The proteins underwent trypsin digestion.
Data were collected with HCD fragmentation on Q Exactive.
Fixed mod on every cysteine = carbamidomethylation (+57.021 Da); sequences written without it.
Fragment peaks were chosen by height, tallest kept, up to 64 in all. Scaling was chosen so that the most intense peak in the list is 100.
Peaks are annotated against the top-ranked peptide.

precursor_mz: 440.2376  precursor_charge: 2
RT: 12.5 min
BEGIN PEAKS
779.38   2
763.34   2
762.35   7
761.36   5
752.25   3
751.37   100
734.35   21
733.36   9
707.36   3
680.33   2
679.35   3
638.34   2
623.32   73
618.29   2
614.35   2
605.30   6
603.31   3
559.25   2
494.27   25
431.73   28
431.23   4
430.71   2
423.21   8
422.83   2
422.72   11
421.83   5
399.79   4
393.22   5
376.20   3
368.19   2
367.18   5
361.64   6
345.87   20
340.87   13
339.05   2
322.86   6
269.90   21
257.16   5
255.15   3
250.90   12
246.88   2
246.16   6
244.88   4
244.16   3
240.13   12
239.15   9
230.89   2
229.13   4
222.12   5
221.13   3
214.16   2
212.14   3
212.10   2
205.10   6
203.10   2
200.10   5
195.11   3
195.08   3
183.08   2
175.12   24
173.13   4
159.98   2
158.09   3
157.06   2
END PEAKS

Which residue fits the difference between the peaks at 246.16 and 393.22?
The peaks are 147.06 apart, matching phenylalanine (F) with residue mass 147.07.

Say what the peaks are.
175.12 [y1], 246.16 [y2], 393.22 [y3], 494.27 [y4], 623.32 [y5], 751.37 [y6], 257.16 [b2], 158.09 [y1-NH3], 229.13 [y2-NH3], 605.30 [y5-H2O], 733.36 [y6-H2O], 734.35 [y6-NH3], 367.18 [y6-H2O²⁺], 239.15 [b2-H2O], 240.13 [b2-NH3], 368.19 [b3-H2O], 431.23 [p-H2O²⁺], 431.73 [p-NH3²⁺]

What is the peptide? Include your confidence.
KQETFAR - 0.99

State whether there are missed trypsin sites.
1, C-terminal to K1.

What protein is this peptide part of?
Pleiotropic drug resistance protein 1 (PDR1, Q76CU2, Nicotiana tabacum), residues 916 to 922 (shared; other genes: 28).